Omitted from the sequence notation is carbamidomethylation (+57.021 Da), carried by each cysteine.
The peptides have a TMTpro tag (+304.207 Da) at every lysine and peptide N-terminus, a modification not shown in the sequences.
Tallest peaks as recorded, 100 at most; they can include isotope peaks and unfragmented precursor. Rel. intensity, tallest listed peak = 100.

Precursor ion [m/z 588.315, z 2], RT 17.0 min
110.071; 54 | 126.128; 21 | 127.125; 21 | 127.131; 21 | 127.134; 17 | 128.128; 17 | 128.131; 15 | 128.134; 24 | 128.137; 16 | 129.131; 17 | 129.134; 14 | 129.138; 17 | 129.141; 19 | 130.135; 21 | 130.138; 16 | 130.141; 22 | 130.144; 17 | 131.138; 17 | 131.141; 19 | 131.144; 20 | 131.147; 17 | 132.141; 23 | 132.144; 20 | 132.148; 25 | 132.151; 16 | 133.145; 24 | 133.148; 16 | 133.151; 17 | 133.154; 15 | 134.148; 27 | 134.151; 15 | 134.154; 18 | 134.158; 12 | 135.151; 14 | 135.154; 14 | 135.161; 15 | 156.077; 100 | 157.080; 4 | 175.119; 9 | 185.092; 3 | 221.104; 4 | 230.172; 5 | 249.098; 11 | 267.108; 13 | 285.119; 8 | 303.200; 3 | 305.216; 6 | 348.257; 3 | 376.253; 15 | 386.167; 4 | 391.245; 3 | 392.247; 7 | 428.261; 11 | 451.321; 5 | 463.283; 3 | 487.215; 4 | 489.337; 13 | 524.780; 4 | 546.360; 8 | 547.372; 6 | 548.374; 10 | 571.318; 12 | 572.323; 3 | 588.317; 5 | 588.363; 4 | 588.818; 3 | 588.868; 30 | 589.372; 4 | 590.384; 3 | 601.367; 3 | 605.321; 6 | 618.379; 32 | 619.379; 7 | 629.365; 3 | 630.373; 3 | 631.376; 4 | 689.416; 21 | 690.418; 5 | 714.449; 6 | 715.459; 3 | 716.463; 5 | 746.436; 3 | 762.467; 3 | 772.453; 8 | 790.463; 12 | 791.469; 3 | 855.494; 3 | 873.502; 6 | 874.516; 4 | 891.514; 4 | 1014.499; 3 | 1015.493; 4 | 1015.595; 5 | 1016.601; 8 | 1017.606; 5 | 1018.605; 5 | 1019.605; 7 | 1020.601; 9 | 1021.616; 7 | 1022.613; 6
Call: ALEATTEH (0.99)
Modifications: only the fixed ones
Monoisotopic mass: 1174.6155 Da
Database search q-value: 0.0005
Species: Homo sapiens
Neutral mass: 1174.615 Da
Termini: one end was not made by the enzyme
Residues the ladder does not order: none
Matched peaks: 156.08 = y1, 110.07 = H immonium, 618.38 = b3, 134.15 = tag reporter, 132.15 = tag reporter, 133.15 = tag reporter, 128.13 = tag reporter, 132.14 = tag reporter, 130.14 = tag reporter, 689.42 = b4, 127.13 = tag reporter, 127.13 = tag reporter, 130.14 = tag reporter, 126.13 = tag reporter, 132.14 = tag reporter, 131.14 = tag reporter, 131.14 = tag reporter, 129.14 = tag reporter, 134.15 = tag reporter, 128.13 = tag reporter, 131.14 = tag reporter, 133.15 = tag reporter, 129.14 = tag reporter, 130.14 = tag reporter, 129.13 = tag reporter, 127.13 = tag reporter, 131.15 = tag reporter, 128.14 = tag reporter, 132.15 = tag reporter, 130.14 = tag reporter, 133.15 = tag reporter, 134.15 = tag reporter, 376.25 = b1, 128.13 = tag reporter, 135.16 = tag reporter, 133.15 = tag reporter, 135.15 = tag reporter, 129.13 = tag reporter, 135.15 = tag reporter, 267.11 = y2-H2O, 489.34 = b2, 134.16 = tag reporter, 790.46 = b5, 285.12 = y2, 772.45 = b5-H2O, 619.38 = b3 iso1, 873.50 = b6-H2O, 305.22 = tag ion, 690.42 = b4 iso1, 588.32 = precursor²⁺, 386.17 = y3, 157.08 = y1 iso1, 891.51 = b6, 487.22 = y4, 791.47 = b5 iso1, 762.47 = a5, 590.38 = a3, 348.26 = a1, 588.82 = precursor²⁺ iso1

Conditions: The material is from Homo sapiens. Experimental condition: material: cells. The peptides come from proteins digested with trypsin. Fragmentation type: HCD.